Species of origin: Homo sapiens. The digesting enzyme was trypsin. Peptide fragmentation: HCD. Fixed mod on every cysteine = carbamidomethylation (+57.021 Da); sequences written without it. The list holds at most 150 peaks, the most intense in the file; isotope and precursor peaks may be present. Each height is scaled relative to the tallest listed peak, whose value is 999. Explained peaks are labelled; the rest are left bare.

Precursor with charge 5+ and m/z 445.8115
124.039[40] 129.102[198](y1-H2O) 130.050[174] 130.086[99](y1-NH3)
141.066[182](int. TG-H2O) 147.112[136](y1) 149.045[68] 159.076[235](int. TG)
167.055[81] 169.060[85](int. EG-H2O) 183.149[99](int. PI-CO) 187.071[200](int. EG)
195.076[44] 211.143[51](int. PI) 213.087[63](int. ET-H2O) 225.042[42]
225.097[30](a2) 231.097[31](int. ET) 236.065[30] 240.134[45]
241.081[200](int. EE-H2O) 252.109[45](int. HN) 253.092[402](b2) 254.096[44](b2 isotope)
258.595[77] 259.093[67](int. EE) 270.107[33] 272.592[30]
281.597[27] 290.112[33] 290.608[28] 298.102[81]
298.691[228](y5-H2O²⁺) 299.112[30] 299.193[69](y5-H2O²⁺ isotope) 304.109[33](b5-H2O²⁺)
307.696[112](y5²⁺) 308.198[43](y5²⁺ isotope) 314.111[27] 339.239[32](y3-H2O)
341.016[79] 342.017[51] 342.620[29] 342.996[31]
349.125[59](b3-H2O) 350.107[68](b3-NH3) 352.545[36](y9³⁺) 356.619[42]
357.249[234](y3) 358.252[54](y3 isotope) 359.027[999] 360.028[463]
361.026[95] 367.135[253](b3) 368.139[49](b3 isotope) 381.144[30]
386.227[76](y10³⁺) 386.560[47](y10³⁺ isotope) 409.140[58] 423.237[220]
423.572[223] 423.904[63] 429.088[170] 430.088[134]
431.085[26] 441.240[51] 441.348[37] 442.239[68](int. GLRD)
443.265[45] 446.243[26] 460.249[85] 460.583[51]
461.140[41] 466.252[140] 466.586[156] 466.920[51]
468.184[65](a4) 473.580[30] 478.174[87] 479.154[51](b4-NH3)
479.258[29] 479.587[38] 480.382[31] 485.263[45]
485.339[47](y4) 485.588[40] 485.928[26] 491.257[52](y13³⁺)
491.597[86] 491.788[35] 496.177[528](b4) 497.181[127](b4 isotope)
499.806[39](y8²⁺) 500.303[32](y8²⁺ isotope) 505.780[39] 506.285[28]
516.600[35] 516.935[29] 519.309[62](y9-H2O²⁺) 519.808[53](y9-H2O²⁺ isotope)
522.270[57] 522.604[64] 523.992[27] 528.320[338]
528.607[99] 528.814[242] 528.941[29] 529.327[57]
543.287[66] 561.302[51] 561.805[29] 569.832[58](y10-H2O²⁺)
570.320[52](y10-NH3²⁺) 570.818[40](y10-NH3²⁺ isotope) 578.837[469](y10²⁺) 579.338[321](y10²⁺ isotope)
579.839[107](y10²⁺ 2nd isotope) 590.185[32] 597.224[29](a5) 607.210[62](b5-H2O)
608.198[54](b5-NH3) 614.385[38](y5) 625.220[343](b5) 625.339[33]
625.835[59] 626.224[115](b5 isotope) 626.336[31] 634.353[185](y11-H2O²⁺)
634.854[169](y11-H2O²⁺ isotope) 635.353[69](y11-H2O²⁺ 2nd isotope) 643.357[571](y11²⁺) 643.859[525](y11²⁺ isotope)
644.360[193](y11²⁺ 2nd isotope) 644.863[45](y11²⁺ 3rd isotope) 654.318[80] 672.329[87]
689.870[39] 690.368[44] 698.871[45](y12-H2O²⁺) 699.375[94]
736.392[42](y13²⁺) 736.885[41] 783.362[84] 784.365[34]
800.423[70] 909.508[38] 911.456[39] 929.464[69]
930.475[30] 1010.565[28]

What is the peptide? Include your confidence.
#1 DHNEEEGEETGLRDEKPIK (99%)

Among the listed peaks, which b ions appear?
b2, b3, b4 and b5.

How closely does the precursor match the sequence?
A theoretical m/z of 445.8122 puts the error at -1.5 ppm.

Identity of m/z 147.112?
The signal at m/z 147.112 is annotated y1: the last residue (K), charge 1+.

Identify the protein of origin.
Leucine-rich repeat flightless-interacting protein 1 (LRRFIP1, Q32MZ4), residues 497 to 515.